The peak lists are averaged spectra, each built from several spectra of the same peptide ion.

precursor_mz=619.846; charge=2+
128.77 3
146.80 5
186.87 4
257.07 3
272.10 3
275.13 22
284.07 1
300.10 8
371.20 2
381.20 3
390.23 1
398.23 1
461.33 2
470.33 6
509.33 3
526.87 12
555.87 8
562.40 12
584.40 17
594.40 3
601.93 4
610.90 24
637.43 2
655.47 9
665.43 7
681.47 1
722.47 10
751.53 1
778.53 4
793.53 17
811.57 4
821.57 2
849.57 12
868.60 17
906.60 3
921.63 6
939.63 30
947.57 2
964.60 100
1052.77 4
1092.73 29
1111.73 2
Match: DAIAGRPPADKK (0.99)
Chemical formula: C53H91N17O17
Calculated mass: 1237.6779 Da
Intensity explained: 85%
Cleavages seen: 11 of 11
Protein's organism: Rattus norvegicus
Peak annotations: b10 at 964.60, y9 at 939.63, b11 at 1092.73, prec-H2O++ at 610.90, y2 at 275.13, y8 at 868.60, y7-H2O at 793.53, b6 at 584.40, b9 at 849.57, y11++ at 562.40, y10++ at 526.87, y6 at 655.47, b3 at 300.10, y9-H2O at 921.63, y9++ at 470.33, b8 at 778.53, y7 at 811.57, y10 at 1052.77, a3 at 272.10, b4 at 371.20, b10-NH3 at 947.57, y6-H2O at 637.43, y4 at 461.33, b7 at 681.47, y3 at 390.23

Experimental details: Sampled organism(s): Rattus norvegicus. Fragmented by CID. Fragments were measured at unit resolution, so match them within 0.5 m/z.